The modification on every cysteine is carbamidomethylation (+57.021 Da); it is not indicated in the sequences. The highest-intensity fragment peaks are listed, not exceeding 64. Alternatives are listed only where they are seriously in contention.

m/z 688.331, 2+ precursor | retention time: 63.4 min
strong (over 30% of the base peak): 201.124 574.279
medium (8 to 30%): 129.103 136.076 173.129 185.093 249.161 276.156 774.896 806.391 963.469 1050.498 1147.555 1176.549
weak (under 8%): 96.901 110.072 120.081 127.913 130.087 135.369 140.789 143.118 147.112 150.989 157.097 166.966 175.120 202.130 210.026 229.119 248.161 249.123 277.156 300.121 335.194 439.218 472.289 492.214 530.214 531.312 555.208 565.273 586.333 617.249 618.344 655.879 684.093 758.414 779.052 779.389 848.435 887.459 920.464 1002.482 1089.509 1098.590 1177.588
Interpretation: DIPSDTQ[Deamidated]SPVSTK 0.98
Elemental formula: C57H94N14O25
Intensity explained: 55%
Cleavages seen: 9 of 12
Precursor neutral mass: 1374.647 Da
Residues whose order the peaks leave open: D1-I2, T6-Q7, P9-V10
Labelled peaks: y1-18 (129.103) | y1-17 (130.087) | y1 (147.112) | internal-PS-28 (157.097) | internal-PS (185.093) | a2 (201.124) | b2 (229.119) | y2 (248.161) | internal-PSD (300.121) | y3 (335.194) | internal-PSDTQ[Deamidated] (530.214) | y5 (531.312) | y11-18^2+ (565.273) | y11^2+ (574.279) | y6 (618.344) | y8 (848.435) | y9 (963.469) | y10 (1050.498) | y11 (1147.555)

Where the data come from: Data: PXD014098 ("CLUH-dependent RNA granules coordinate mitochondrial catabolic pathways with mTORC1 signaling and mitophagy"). The sample derives from Mus musculus. Experimental condition: material: primary hepatocytes; genotype: liver-specific Cluh knockout. The protease used was trypsin. Instrument: Q Exactive (fragmentation by HCD).